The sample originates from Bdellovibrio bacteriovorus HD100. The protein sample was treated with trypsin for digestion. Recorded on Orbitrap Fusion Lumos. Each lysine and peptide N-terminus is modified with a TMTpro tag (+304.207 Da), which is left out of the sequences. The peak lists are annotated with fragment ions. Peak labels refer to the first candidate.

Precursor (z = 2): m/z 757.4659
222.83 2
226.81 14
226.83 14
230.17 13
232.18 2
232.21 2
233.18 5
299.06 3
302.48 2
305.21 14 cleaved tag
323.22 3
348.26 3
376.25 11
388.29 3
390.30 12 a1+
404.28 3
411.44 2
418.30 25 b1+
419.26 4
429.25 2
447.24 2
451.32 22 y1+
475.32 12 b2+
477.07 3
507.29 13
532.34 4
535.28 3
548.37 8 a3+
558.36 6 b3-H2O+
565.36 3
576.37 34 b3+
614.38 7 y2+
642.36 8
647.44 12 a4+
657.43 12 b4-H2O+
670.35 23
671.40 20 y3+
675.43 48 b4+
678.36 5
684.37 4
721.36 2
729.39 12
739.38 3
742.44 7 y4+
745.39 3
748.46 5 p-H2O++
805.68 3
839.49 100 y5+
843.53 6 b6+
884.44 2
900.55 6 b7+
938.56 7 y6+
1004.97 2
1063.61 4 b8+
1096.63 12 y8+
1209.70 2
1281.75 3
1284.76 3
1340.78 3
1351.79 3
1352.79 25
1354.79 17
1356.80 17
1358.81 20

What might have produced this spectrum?
LGTVPAGYK
Probability correct: 99%

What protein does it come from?
Ribosomal RNA large subunit methyltransferase K/L-like methyltransferase domain-containing protein (Bd2362, Q6MKM6), residues 363 to 371.

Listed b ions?
b1, b2, b3, b4, b6, b7 and b8.

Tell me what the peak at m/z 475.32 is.
Peak m/z 475.32 -> b2+: the first 2 residues (LG), charge 1+.

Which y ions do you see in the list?
y1, y2, y3, y4, y5, y6 and y8.